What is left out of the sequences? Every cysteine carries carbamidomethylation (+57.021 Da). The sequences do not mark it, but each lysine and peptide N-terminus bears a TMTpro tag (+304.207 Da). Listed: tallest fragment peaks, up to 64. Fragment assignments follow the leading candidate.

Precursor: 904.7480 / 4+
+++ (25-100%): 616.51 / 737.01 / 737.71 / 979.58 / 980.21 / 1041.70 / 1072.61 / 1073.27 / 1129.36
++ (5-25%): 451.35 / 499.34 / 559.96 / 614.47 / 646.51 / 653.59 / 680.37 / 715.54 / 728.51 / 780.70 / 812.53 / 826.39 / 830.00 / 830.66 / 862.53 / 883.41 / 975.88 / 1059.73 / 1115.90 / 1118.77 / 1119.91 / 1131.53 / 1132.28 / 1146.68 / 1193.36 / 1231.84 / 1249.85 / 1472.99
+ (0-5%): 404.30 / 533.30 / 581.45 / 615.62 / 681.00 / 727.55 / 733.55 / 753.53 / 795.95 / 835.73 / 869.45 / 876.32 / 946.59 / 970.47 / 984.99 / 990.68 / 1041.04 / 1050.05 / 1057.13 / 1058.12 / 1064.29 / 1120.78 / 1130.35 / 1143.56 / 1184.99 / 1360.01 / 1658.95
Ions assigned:
* 499.34 = y4
* 614.47 = y5
* 812.53 = y7
* 780.70 = y11^2
* 653.59 = y15^3
* 1072.61 = y16^2
* 1129.36 = y17^2
* 1193.36 = y18^2
* 1249.85 = y19^2
* 404.30 = b1
* 533.30 = b2
* 646.51 = b3
* 733.55 = b4
* 862.53 = b5
* 990.68 = b6
* 1118.77 = b7
* 559.96 = b7^2
* 1231.84 = b8
* 616.51 = b8^2
* 1472.99 = b10
* 737.01 = b10^2
* 715.54 = y6 or b4-H2O
* 830.00 = y12^2 or b11^2
* 979.58 = y15^2 or b14^2
* 615.62 = y5 M+1
Peptide call: VELSEQQLQLWPSDVDKLSPTDNLPR
Confidence in the match: very strong
Elemental formula: C148[13C]14H261N37[15N]4O51
Theoretical neutral mass: 3614.9441 Da
Precursor mass error: +5.2 ppm
Species: Homo sapiens
Neutral mass: 3614.963 Da
Order not shown by the fragments: P12-V15, D16-S19, P20-T21, N23-R26

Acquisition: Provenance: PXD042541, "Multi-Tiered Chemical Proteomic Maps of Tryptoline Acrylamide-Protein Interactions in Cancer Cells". The sample derives from Homo sapiens. The sample: strain: Ramos; material: cells. The peptides result from digestion with trypsin. Fragmentation was done with CID. Low-resolution MS/MS; allow 0.5 m/z on fragment masses.